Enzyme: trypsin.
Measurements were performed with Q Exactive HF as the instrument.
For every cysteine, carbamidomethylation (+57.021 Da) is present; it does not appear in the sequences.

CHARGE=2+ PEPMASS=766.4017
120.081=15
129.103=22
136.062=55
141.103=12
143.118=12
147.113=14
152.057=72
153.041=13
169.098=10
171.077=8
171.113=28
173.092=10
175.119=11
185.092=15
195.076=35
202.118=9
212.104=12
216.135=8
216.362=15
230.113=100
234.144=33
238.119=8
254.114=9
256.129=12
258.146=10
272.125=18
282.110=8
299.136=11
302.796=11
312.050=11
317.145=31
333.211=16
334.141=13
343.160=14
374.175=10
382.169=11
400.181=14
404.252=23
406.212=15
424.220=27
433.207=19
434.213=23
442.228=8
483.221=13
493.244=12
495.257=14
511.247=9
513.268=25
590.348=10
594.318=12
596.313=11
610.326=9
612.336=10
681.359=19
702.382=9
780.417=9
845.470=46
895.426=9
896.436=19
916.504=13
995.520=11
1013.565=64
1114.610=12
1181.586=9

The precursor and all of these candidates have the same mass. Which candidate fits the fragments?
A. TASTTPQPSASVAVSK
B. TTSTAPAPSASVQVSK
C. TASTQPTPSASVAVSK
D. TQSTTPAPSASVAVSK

TQSTTPAPSASVAVSK, listed as D. Matched fragment ions of the b and y series: 7 for A, 3 for B, 7 for C and 11 for D.

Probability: 99%
Identified fragments:
y1-H2O 129.103
y1 147.113
a2 202.118
b2-H2O 212.104
y2-H2O 216.135
b2 230.113
y2 234.144
int APS-H2O 238.119
int APS 256.129
int ASV 258.146
b3-H2O 299.136
b3 317.145
y3 333.211
int PSAS 343.160
b4-H2O 400.181
y4 404.252
int PAPSA 424.220
int PSASV 442.228
int PAPSAS 511.247
int PSASVA 513.268
y6 590.348
y9 845.470
y10 916.504
y11 1013.565
y12 1114.610
b13-H2O 1181.586